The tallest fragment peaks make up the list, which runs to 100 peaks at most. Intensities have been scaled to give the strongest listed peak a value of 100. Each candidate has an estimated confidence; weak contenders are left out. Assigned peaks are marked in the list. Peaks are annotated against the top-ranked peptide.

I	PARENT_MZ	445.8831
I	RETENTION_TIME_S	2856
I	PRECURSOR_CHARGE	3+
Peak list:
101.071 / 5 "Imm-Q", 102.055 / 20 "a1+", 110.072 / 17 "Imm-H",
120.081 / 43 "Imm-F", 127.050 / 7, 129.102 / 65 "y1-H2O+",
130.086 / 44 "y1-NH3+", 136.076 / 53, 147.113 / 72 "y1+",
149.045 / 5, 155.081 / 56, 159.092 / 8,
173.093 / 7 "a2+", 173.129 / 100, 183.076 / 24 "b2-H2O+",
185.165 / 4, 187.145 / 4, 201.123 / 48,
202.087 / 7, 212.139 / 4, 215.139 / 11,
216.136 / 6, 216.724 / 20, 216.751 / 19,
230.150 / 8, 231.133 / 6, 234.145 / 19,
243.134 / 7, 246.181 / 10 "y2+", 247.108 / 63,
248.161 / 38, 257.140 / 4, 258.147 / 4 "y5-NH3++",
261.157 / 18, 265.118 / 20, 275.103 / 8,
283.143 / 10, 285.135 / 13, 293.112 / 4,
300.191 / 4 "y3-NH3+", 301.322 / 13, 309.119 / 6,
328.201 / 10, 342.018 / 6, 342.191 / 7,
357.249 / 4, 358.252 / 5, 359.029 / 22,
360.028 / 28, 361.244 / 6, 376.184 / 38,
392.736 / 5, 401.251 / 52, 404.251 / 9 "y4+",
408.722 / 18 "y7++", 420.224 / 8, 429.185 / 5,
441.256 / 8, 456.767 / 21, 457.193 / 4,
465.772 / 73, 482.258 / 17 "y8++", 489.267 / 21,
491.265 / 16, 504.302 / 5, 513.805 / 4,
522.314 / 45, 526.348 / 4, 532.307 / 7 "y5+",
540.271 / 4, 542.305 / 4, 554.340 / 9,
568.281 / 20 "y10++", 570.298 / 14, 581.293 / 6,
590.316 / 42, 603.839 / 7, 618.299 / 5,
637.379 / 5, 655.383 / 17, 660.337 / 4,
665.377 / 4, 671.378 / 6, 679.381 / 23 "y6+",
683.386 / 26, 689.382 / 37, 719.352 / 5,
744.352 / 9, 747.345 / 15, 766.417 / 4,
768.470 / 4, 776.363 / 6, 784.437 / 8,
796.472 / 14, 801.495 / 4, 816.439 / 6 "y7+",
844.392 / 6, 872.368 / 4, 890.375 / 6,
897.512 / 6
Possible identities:
  EAGDFHFQSAVK | secure
Mods: none; Chemical formula: C60H86N16O19; Calculated mass: 1334.6255 Da; Explained intensity: 25%; Bonds covered: 8 of 11; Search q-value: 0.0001; Organism: Mus musculus; Order not fixed by the main ion series: E1-A2, G3-D4, S9-A10
Probable co-eluting peptide: SLVTLDGGK [z=2] - b2+ 201.12, y3+ 261.16, y4+ 376.18, y5+ 489.27, y6+ 590.32, y7+ 689.38

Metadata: The sample analysed here came from Mus musculus. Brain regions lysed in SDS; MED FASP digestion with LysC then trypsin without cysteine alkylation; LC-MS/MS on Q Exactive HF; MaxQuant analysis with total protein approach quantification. Sample conditions: strain: C57BL/10J; extract: SDS lysate, MED FASP LysC and trypsin digest. Enzyme used for proteolysis: trypsin. Fragmentation by HCD; spectra measured on Q Exactive HF.